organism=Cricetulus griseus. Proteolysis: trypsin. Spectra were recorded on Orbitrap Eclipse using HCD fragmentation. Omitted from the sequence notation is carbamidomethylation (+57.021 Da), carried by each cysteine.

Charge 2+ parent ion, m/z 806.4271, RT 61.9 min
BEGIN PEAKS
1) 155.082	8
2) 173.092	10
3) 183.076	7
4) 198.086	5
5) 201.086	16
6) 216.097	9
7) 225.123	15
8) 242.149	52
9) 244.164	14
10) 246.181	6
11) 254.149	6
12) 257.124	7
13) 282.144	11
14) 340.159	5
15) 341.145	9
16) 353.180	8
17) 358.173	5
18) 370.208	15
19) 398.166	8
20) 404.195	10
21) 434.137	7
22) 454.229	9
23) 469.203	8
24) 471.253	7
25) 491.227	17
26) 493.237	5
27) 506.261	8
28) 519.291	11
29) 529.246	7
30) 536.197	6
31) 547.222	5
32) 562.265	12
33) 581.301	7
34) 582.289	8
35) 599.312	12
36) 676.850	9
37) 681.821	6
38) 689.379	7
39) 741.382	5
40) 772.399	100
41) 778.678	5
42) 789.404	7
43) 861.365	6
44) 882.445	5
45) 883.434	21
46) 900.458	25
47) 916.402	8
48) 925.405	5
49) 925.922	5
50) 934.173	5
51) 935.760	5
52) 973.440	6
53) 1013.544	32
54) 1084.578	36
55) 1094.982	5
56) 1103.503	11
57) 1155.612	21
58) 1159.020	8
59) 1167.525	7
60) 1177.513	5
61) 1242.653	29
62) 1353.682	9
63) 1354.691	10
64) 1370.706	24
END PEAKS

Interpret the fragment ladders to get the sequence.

The neutral mass is 1610.840 Da for the 2+ precursor at m/z 806.4271.

y series, read from the C-terminus, starting from water plus a proton (19.018):
y2 244.164: +225.146 = possibly K + P (order not shown)
y3 404.195: +160.031 = C(+57.02)
y4 491.227: +87.032 = S
y5 562.265: +71.038 = A
y7 772.399: +210.134 = possibly L/I + P (order not shown)
y8 900.458: +128.059 = Q
y9 1013.544: +113.086 = L/I
y10 1084.578: +71.034 = A
y11 1155.612: +71.034 = A
y12 1242.653: +87.041 = S
y13 1370.706: +128.053 = Q
Gap between the last y ion and the whole peptide (MH+): 241.14 = possibly L/I + Q (order not shown)

Here is the b series, read from the N-terminus and starting from a proton (1.007):
b2 242.149: +241.142 = possibly L/I + Q (order not shown)
b3 370.208: +128.059 = Q
b? 599.312: +229.104 = possibly Q + T (order not shown)

Putting the steps together: [241.142]QSAALQ[210.134]ASC[225.146]. This is not a full sequence. Leu and Ile weigh the same, so both are written L.

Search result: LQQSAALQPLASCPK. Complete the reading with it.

241.142: LQ, 241.143 by calculation
210.134: PL, 210.137 by calculation
225.146: PK, 225.148 by calculation
Whole peptide: calculated 1610.845 Da, measured 1610.840.

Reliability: confident, 99%
Assigned peaks:
m/z 198.086: int QS-18
m/z 216.097: int QS
m/z 225.123: b_2-17
m/z 242.149: b_2
m/z 244.164: y_2
m/z 257.124: int QQ
m/z 353.180: b_3-17
m/z 358.173: int QSAA
m/z 370.208: b_3
m/z 404.195: y_3
m/z 491.227: y_4
m/z 529.246: int PLASC
m/z 562.265: y_5
m/z 581.301: b_6-18
m/z 582.289: b_6-17
m/z 599.312: b_6
m/z 676.850: y_13-18^2
m/z 772.399: y_7
m/z 882.445: y_8-18
m/z 883.434: y_8-17
m/z 900.458: y_8
m/z 1013.544: y_9
m/z 1084.578: y_10
m/z 1155.612: y_11
m/z 1242.653: y_12
m/z 1353.682: y_13-17
m/z 1354.691: y_13-17 13C
m/z 1370.706: y_13